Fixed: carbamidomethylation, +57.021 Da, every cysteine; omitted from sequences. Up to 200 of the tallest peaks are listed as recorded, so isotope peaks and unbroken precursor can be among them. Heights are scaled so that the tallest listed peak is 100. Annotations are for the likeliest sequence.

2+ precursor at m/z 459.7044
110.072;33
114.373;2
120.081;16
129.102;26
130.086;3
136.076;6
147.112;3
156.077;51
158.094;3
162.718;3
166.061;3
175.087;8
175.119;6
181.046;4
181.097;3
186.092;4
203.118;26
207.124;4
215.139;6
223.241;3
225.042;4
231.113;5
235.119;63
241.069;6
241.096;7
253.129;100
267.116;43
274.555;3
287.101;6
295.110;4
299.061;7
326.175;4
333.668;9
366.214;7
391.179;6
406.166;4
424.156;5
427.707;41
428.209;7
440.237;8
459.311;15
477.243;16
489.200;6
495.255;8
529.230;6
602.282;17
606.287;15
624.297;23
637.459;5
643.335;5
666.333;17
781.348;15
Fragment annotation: 110.072 is immonium H | 120.081 is immonium F | 156.077 is y1+ | 231.113 is b2-CH4SO+ | 235.119 is y2-H2O+ | 253.129 is y2+ | 267.116 is a2+ | 295.110 is b2+ | 366.214 is y3+ | 424.156 is b3+ | 427.707 is precursor-CH4SO++ | 428.209 is precursor-CH4SO++ 13C | 477.243 is y4-H2O+ | 489.200 is b4-CH4SO+ | 495.255 is y4+ | 602.282 is b5-CH4SO+ | 606.287 is y5-H2O+ | 624.297 is y5+
Proposed sequence: M(ox)FEELPH [99%]
Calculated monoisotopic mass: 917.3953 Da | Neutral mass: 917.394 Da | Residues the ladder does not order: M1-F2

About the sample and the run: This sample is of Homo sapiens origin. Spectra were acquired by HCD fragmentation.